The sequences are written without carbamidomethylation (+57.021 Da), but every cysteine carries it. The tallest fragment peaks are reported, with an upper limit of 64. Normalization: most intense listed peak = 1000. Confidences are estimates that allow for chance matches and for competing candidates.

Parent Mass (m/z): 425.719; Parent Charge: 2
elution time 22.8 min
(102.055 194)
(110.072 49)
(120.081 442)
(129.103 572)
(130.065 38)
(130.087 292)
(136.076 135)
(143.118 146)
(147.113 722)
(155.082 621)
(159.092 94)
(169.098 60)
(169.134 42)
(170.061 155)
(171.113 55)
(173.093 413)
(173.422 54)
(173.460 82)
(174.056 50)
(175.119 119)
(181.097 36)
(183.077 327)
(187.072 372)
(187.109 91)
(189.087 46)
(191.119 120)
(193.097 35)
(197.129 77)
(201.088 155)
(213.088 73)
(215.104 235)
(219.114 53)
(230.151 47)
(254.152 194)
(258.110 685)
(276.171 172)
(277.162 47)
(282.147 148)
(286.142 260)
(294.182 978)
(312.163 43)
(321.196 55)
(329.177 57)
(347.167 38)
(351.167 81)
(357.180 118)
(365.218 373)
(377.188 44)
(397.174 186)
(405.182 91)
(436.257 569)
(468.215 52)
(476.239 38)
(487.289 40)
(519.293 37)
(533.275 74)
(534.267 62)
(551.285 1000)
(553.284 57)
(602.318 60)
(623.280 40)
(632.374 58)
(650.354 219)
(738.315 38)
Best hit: EAVDAAFK
Assignment confidence: 0.99
Other possibilities: none
Elemental formula: C38H59N9O13; Intensity explained: 76%; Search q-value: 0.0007; From protein: Tryptophan synthase beta chain (trpB, Q8RGH8); Species: Fusobacterium nucleatum; Precursor neutral mass: 849.423 Da
Fragment matches: y5 551.285; y2 294.182; y1 147.113; internal DAA 258.110; y1-H2O 129.103; y4 436.257; immonium F 120.081; a2 173.093; y3 365.218; internal DA 187.072; b2-H2O 183.077; y1-NH3 130.087; internal AVD 286.142; internal VD 215.104; y6 650.354; a1 102.055; b4-H2O 397.174; y2-H2O 276.171; b2 201.088; b3-H2O 282.147; internal AV-CO 143.118; internal AF-CO 191.119; internal AVDA 357.180; internal VD-CO 187.109; y5-H2O 533.275; internal AV 171.113; internal AF 219.114; b5-H2O 468.215

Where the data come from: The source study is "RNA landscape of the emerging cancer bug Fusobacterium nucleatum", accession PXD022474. The material is from Fusobacterium nucleatum subsp. nucleatum ATCC 23726. Conditions of this sample: strain: ATCC 23726. Proteins were proteolysed with trypsin. Instrument: Orbitrap Fusion; fragmentation: HCD.